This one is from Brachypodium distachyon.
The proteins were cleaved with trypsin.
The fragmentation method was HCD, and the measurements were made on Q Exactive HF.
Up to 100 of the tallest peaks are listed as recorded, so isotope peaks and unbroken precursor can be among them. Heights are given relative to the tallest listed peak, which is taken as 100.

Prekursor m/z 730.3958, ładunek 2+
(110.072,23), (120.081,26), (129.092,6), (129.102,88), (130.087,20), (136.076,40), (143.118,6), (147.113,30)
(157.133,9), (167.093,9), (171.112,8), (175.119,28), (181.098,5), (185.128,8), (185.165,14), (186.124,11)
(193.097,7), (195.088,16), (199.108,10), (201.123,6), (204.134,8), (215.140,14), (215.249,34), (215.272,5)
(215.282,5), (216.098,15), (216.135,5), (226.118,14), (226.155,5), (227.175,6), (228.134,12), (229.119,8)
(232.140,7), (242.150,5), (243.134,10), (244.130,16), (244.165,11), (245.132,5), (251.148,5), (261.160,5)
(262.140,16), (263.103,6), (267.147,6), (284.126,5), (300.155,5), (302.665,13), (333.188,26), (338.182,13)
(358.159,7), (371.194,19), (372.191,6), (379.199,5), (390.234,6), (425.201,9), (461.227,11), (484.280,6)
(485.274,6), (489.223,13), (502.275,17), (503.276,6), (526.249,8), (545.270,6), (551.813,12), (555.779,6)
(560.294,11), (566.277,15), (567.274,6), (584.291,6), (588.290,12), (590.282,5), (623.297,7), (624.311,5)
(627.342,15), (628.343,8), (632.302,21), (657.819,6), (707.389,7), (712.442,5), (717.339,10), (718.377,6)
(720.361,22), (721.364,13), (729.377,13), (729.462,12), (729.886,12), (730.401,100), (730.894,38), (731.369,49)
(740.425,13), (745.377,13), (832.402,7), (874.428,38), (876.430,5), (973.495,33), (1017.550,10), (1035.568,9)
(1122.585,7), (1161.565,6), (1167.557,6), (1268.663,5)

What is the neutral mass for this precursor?
Evaluating 2 × (m/z − 1.00728) gives 1458.777 Da.

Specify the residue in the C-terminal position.
Lysine, K.

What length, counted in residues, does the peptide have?
Residues: 12.

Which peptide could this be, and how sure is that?
1. LEDLRIPPTYS[+27.9949]K	good

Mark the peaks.
129.10 y1-H2O
130.09 y1-NH3
136.08 imm. Y
147.11 y1
215.14 a2
243.13 b2
244.13 y2-H2O
245.13 y2-H2O 13C
262.14 y2
358.16 b3
425.20 y3
526.25 y4
551.81 y9²⁺
623.30 y5
627.34 b5
628.34 b5 13C
720.36 y6
721.36 y6 13C
740.43 b6
1017.55 b9-H2O
1035.57 b9

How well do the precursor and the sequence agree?
Calculation gives m/z 730.3932, hence an error of +3.6 ppm.